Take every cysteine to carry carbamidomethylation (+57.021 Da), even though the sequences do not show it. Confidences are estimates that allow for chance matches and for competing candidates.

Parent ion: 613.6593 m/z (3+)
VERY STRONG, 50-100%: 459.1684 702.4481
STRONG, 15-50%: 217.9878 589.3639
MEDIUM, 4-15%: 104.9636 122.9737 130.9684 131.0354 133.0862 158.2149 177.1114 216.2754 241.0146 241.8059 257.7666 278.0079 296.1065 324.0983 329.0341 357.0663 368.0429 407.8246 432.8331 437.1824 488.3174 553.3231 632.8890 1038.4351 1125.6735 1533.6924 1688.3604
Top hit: CYILSTADNVLTLSLR, probability 90%
Modifications: only the fixed ones
Calculated mass: 1837.9608 Da
Mass error: -2.6 ppm
Matched intensity: 30%
Bond coverage: 5 of 15
Protein: Protein RRP5 homolog (PDCD11, Q14690)
Species: Homo sapiens
Precursor neutral mass: 1837.956 Da
Interpreted peaks:
mz,ion
702.4481,y6
589.3639,y5
437.1824,b3
488.3174,y4
296.1065,a2
324.0983,b2

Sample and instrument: The sample was prepared from Homo sapiens. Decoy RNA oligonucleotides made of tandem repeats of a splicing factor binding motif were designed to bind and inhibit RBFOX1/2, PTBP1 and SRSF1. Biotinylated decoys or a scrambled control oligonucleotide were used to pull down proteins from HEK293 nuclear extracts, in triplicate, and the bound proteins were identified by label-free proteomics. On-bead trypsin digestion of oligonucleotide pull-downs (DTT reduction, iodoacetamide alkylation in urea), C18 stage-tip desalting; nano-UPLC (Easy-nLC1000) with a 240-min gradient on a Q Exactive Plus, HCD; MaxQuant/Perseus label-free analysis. Sample details: strain: HEK293; material: nuclear extract; extract: biotinylated RNA oligonucleotide pull-down. The peptides result from digestion with trypsin. Peaks come from MaxQuant's processed lists, in which most multiply charged fragments are given as 1+.